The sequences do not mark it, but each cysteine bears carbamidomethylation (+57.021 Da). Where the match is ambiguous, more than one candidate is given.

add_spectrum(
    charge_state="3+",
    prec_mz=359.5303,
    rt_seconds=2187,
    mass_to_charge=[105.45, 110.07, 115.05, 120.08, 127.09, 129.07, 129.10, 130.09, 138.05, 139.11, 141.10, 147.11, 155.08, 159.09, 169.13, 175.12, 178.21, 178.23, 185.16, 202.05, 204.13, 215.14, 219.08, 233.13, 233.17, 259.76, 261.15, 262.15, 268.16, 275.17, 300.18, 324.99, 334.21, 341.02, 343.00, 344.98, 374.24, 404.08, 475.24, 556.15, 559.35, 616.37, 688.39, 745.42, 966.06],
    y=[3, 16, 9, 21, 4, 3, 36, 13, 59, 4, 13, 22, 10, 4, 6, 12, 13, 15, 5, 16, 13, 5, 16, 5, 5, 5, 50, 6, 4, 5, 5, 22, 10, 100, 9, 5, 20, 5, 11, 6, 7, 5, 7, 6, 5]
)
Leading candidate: AM(+15.99)IEK(+114.04)LGGK
Assignment confidence: 99%
Mods: oxidation on M2 and a diglycine remnant of ubiquitin on K5; Molecular formula: C45H81N13O15S; Calculated monoisotopic mass: 1075.5696 Da; Intensity explained: 31%; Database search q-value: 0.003; Protein's organism: Homo sapiens
Labelled peaks: [(129.10, "y1-H2O"), (130.09, "y1-NH3"), (147.11, "y1"), (155.08, "b2-CH4SO"), (204.13, "y2"), (219.08, "b2"), (261.15, "y3"), (300.18, "y5-NH3++"), (374.24, "y4"), (616.37, "y5"), (745.42, "y6")]

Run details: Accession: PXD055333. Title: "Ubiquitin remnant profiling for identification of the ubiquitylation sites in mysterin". Sample organism: Homo sapiens. Conditions of this sample: strain: HEK293T; material: cells; genotype: mysterin ATPase mutant (K2426A/K2775A) overexpression; extract: K-ε-GG ubiquitin remnant peptide enrichment. Protein cleavage by trypsin. These are HCD spectra acquired on Orbitrap Fusion Lumos.